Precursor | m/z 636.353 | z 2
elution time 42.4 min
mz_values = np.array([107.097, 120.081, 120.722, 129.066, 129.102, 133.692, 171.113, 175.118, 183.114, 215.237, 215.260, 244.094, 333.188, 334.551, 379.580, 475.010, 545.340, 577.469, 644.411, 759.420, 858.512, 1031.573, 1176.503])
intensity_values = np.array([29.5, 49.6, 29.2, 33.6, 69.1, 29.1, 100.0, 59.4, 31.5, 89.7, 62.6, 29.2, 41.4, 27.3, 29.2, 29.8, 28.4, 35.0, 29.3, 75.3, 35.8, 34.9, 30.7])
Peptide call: LGAGDVDVVIGTR (confident, 99%)
Theoretical neutral mass: 1270.6881 Da; Precursor neutral mass: 1270.691 Da; Order not fixed by the main ion series: L1-G2, A3-D5, V6-D7, V9-I10, G11-T12
Peak labels:
m/z 175.118: y1 +R
m/z 333.188: y3 +GT
m/z 545.340: y5 +VI
m/z 644.411: y6 +V
m/z 858.512: y8 +VD
m/z 171.113: b2 +LG
m/z 244.094: internal AGD

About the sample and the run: Species of origin: Mycobacterium tuberculosis. Cells grown statically in Middlebrook 7H9 with OADC, bead-beating lysis, SDS/DTT, 1D SDS-PAGE, in-gel trypsin digestion (fractionated or total load), C18 cleanup; nano-LC C18 with Q Exactive HF, data-dependent top-25 HCD. Conditions of this sample: material: cells; medium: Middlebrook 7H9 with OADC; extract: whole-cell lysate, in-gel trypsin digest. Digestion protease: trypsin.